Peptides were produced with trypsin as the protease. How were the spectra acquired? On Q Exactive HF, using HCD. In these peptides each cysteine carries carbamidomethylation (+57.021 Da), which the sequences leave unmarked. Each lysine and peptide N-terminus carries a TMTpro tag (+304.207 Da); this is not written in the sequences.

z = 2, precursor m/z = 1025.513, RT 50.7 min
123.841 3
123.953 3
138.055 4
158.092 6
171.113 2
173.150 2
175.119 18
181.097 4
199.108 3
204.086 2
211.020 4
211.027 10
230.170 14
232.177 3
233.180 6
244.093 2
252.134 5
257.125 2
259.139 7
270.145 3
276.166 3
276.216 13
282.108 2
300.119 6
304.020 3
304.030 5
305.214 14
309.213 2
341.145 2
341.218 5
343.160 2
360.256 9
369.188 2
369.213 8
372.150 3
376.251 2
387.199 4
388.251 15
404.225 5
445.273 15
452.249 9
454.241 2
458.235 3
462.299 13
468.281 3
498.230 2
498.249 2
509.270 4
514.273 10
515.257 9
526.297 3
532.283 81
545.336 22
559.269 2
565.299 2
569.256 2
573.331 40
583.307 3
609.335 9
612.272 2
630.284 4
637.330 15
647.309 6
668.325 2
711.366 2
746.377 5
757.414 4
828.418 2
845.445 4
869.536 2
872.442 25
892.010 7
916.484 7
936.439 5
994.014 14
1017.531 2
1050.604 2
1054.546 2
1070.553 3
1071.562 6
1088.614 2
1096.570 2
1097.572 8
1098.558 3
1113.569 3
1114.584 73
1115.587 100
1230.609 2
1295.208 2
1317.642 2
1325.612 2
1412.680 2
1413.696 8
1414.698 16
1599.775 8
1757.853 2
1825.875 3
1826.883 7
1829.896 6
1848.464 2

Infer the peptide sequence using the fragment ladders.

Neutral mass 2049.011 Da (precursor m/z 1025.513, 2+).

From the C-terminus, the y series, with water plus one proton (19.018) as its origin:
y1 175.119: +156.101 = R
y2 276.166: +101.047 = T
y3 404.225: +128.059 = Q
y4 532.283: +128.058 = Q
y5 647.309: +115.026 = D
y6 746.377: +99.068 = V
y7 845.445: +99.068 = V
y8 916.484: +71.039 = A
y9 1017.531: +101.047 = T
y10 1114.584: +97.053 = P
y 1413.696: +299.112 = an unassigned stretch
Between the last y ion and the whole peptide (MH+): 636.32 = an unassigned stretch

b ions in order from the N-terminus, measured from a proton (1.007):
b1 452.249: +451.242 = M(+15.99) with the terminal +304.21
b2 509.270: +57.021 = G
b3 637.330: +128.060 = Q
b 936.439: +299.109 = an unassigned stretch

These singly charged ions give only part of the sequence: M(ox)GQ<gap 299.109>PTAVVDQQTR.

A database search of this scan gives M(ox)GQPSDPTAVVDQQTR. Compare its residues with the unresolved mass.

299.109 = PSD (calculated 299.112)
The peptide's calculated mass is 2049.012 Da.

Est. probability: 0.99
Annotated peaks: y1 = 175.119, y2 = 276.166, y3 = 404.225, y4 = 532.283, y5 = 647.309, y6 = 746.377, y7 = 845.445, y8 = 916.484, y9 = 1017.531, y10 = 1114.584, y13 = 1413.696, b1 = 452.249, b2 = 509.270, b3 = 637.330, b6 = 936.439, y1-NH3 = 158.092, y2-NH3 = 259.139, y3-NH3 = 387.199, y4-H2O = 514.273, y4-NH3 = 515.257, y5-NH3 = 630.284, y7-NH3 = 828.418, y10-H2O = 1096.570, b2-CH4SO = 445.273, b3-CH4SO = 573.331, b5-CH4SO = 757.414, b6-CH4SO = 872.442, a3 = 609.335, internal PTA-H2O = 252.134, internal PTA = 270.145, internal PSD-H2O = 282.108, internal PSD = 300.119, internal VDQ = 343.160, internal PTAV = 369.213, internal DQQ = 372.150, internal PTAVV = 468.281, internal PSDPTA = 569.256, internal PTAVVD = 583.307, whole tag = 305.214, y10 isotope = 1115.587